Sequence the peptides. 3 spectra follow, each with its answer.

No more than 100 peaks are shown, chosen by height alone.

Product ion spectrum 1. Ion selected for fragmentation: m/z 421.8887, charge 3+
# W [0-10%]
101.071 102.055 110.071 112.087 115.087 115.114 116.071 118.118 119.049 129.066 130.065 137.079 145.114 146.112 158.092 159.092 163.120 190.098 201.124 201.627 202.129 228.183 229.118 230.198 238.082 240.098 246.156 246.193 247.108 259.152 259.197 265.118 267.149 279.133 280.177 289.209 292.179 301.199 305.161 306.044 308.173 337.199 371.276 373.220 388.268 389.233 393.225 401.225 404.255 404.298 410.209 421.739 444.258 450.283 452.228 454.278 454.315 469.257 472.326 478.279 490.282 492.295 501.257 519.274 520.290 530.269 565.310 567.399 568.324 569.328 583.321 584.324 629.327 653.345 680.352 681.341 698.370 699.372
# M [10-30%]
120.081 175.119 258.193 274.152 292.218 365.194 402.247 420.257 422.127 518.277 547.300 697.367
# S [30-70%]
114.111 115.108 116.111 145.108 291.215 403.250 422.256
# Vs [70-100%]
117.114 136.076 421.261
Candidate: [iTRAQ4plex]-IMEYYEK[iTRAQ4plex], probability 95%
Share of listed intensity explained: 56%
Interpreted peaks:
- 102.055: immonium E
- 114.111: tag reporter
- 115.108: tag reporter
- 115.114: tag reporter
- 116.111: tag reporter
- 117.114: tag reporter
- 118.118: tag reporter isotope
- 136.076: immonium Y
- 137.079: immonium Y isotope
- 145.108: tag ion
- 146.112: tag ion isotope
- 230.198: a(1)+
- 258.193: b(1)+
- 259.197: b(1)+ isotope
- 291.215: y(1)+
- 292.218: y(1)+ isotope
- 389.233: b(2)+
- 402.247: y(2)-H2O+
- 420.257: y(2)+
- 490.282: a(3)+
- 518.277: b(3)+
- 565.310: y(3)-H2O+
- 583.321: y(3)+
- 584.324: y(3)+ isotope
- 653.345: a(4)+
- 681.341: b(4)+

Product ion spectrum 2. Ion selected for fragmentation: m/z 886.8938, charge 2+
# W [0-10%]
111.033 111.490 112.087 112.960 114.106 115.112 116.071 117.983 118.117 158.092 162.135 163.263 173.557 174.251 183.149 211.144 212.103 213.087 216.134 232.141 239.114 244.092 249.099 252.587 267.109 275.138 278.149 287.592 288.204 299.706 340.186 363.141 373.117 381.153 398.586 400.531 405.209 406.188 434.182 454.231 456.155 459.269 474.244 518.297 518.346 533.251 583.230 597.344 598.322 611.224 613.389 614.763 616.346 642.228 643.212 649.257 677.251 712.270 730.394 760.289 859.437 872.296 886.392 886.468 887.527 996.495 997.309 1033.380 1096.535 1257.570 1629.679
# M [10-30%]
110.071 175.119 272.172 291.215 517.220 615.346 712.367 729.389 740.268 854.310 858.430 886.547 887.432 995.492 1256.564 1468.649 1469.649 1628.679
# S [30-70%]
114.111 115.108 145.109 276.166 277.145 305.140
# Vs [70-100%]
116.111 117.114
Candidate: [iTRAQ4plex]-C[Carbamidomethyl]PDC[Carbamidomethyl]THENPLETR, probability 99%
Share of listed intensity explained: 79%
Interpreted peaks:
- 110.071: immonium H
- 112.087: immonium R-NH3
- 114.106: tag reporter
- 114.111: tag reporter
- 115.108: tag reporter
- 115.112: tag reporter
- 116.111: tag reporter
- 117.114: tag reporter
- 118.117: tag reporter isotope
- 145.109: tag ion
- 158.092: y(1)-NH3+
- 175.119: y(1)+
- 183.149: PL-CO internal
- 211.144: PL internal
- 212.103: NP internal
- 213.087: PD internal
- 239.114: TH internal
- 244.092: EN internal
- 249.099: HE-H2O internal
- 267.109: HE internal
- 276.166: y(2)+
- 277.145: a(1)+
- 278.149: a(1)+ isotope
- 305.140: b(1)+
- 340.186: PLE internal
- 363.141: HEN-H2O internal
- 373.117: PDC[Carbamidomethyl] internal
- 381.153: HEN internal
- 405.209: y(3)+
- 454.231: ENPL internal
- 517.220: b(3)+
- 518.297: y(4)+
- 598.322: y(5)-NH3+
- 611.224: PDC[Carbamidomethyl]TH internal
- 615.346: y(5)+
- 616.346: y(5)+ isotope
- 649.257: a(4)+
- 677.251: b(4)+
- 712.367: y(6)-NH3+
- 729.389: y(6)+
- 730.394: y(6)+ isotope
- 740.268: PDC[Carbamidomethyl]THE internal
- 760.289: b(5)-H2O+
- 858.430: y(7)+
- 859.437: y(7)+ isotope
- 995.492: y(8)+
- 996.495: y(8)+ isotope
- 1096.535: y(9)+
- 1256.564: y(10)+
- 1257.570: y(10)+ isotope
- 1468.649: y(12)+
- 1469.649: y(12)+ isotope

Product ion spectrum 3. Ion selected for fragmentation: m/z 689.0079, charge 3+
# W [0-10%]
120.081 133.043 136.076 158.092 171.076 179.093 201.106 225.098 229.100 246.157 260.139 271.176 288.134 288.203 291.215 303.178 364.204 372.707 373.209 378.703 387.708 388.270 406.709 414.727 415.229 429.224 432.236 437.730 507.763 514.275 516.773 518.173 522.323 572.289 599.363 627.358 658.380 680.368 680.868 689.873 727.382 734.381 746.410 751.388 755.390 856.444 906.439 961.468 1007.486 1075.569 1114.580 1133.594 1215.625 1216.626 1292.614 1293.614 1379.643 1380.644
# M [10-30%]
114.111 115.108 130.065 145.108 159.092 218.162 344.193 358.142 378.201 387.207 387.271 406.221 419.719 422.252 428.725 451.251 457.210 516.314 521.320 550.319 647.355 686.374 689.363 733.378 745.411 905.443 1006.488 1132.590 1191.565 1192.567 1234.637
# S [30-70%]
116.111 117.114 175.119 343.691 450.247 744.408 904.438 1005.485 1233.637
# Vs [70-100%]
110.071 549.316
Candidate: [iTRAQ4plex]-GTFVHSTWTC[Carbamidomethyl]PMEVLR, probability 99%
Share of listed intensity explained: 78%
Interpreted peaks:
- 110.071: immonium H
- 114.111: tag reporter
- 115.108: tag reporter
- 116.111: tag reporter
- 117.114: tag reporter
- 120.081: immonium F
- 133.043: immonium C(cam)
- 145.108: tag ion
- 158.092: y(1)-NH3+
- 159.092: immonium W
- 175.119: y(1)+
- 201.106: PM-CO internal
- 225.098: HS internal
- 229.100: PM internal
- 260.139: TW-CO internal
- 271.176: y(2)-NH3+
- 288.134: TW internal
- 288.203: y(2)+
- 303.178: b(2)+
- 343.691: b(5)++
- 344.193: b(5)++ isotope
- 358.142: PME internal
- 372.707: y(6)++
- 378.201: b(6)-H2O++
- 378.703: b(6)-H2O++ isotope
- 387.207: b(6)++
- 387.271: y(3)+
- 387.708: b(6)++ isotope
- 422.252: a(3)+
- 428.725: b(7)-H2O++
- 429.224: b(7)-H2O++ isotope
- 432.236: b(3)-H2O+
- 437.730: b(7)++
- 450.247: b(3)+
- 451.251: b(3)+ isotope
- 457.210: PMEV internal
- 516.314: y(4)+
- 518.173: C[Carbamidomethyl]PME internal
- 521.320: a(4)+
- 522.323: a(4)+ isotope
- 549.316: b(4)+
- 550.319: b(4)+ isotope
- 572.289: b(9)-H2O++
- 647.355: y(5)+
- 658.380: a(5)+
- 686.374: b(5)+
- 727.382: y(6)-NH3+
- 744.408: y(6)+
- 745.411: y(6)+ isotope
- 746.410: y(6)+ 2nd isotope
- 755.390: b(6)-H2O+
- 856.444: b(7)-H2O+
- 904.438: y(7)+
- 905.443: y(7)+ isotope
- 906.439: y(7)+ 2nd isotope
- 1005.485: y(8)+
- 1006.488: y(8)+ isotope
- 1007.486: y(8)+ 2nd isotope
- 1191.565: y(9)+
- 1192.567: y(9)+ isotope
- 1292.614: y(10)+
- 1293.614: y(10)+ isotope
- 1379.643: y(11)+
- 1380.644: y(11)+ isotope

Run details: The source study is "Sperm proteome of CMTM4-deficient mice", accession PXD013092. The origin of the sample is Mus musculus. Cmtm4 knockout mice made by CRISPR-Cas9 show male infertility. Sperm proteins from pooled knockout and wild-type mice were compared by iTRAQ-labelled quantitative proteomics. Experimental condition: material: sperm; itraq mix: Cmtm4 knockout and wild type. Digestion was done with trypsin. The spectra were recorded on Q Exactive.